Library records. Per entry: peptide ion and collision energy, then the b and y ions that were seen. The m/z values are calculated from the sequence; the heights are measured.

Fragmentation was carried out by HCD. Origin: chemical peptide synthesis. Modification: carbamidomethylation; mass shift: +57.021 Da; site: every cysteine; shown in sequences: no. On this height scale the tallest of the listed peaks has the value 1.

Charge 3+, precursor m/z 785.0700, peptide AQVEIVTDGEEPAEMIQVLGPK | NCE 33
147.113		0.054 "y1"
200.103		0.631 "b2"
244.166		0.152 "y2"
299.171		0.246 "b3"
301.187		0.708 "y3"
377.745		0.022 "y7^2+"
414.271		0.336 "y4"
428.214		0.370 "b4"
513.340		0.225 "y5"
541.298		0.351 "b5"
543.305		0.017 "y10^2+"
591.831		0.443 "y11^2+"
640.366		0.199 "b6"
641.398		0.431 "y6"
741.414		0.076 "b7"
754.482		0.516 "y7"
856.441		0.039 "b8"
885.523		0.569 "y8"
906.956		0.010 "y17^2+"
913.463		0.058 "b9"
1014.565		0.596 "y9"
1042.505		0.085 "b10"
1085.602		0.417 "y10"
1171.548		0.135 "b11"
1182.655		1.000 "y11"
1311.698		0.110 "y12"
1339.638		0.010 "b13"
1440.740		0.015 "y13"
1468.680		0.025 "b14"
1497.762		0.045 "y14"
1612.789		0.042 "y15"
1713.836		0.041 "y16"

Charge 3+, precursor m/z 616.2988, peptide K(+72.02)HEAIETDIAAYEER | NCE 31
175.119		1.000 "y1"
298.637		0.082 "y4^2+"
326.177		0.141 "b5^2+"
338.182		0.203 "b2"
390.698		0.049 "b6^2+"
426.217		0.036 "y7^2+"
433.204		0.141 "y3"
467.225		0.116 "b3"
498.735		0.039 "b8^2+"
538.262		0.383 "b4"
555.277		0.158 "b9^2+"
596.267		0.417 "y4"
598.775		0.050 "y10^2+"
626.314		0.024 "b11^2+"
651.346		0.335 "b5"
667.305		0.980 "y5"
738.342		0.448 "y6"
772.367		0.106 "b13^2+"
780.389		0.297 "b6"
966.453		0.020 "y8"
996.463		0.747 "b8"
1067.500		0.082 "y9"
1109.547		0.114 "b9"

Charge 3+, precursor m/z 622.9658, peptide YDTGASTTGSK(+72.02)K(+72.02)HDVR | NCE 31
175.119		0.858 "y1"
195.111		0.025 "y3^2+"
263.640		0.020 "y4^2+"
274.187		1.000 "y2"
279.098		0.601 "b2"
380.145		0.022 "b3"
389.214		0.229 "y3"
508.204		0.026 "b5"
526.273		0.264 "y4"
535.783		0.124 "y8^2+"
586.307		0.344 "y9^2+"
636.831		0.168 "y10^2+"
680.347		0.225 "y11^2+"
715.865		0.470 "y12^2+"
726.389		0.219 "y5"
744.376		0.295 "y13^2+"
794.900		0.501 "y14^2+"
852.413		0.312 "y15^2+"
926.505		0.034 "y6"
1013.537		0.025 "y7"
1070.559		0.358 "y8"
1171.607		0.267 "y9"
1272.654		0.026 "y10"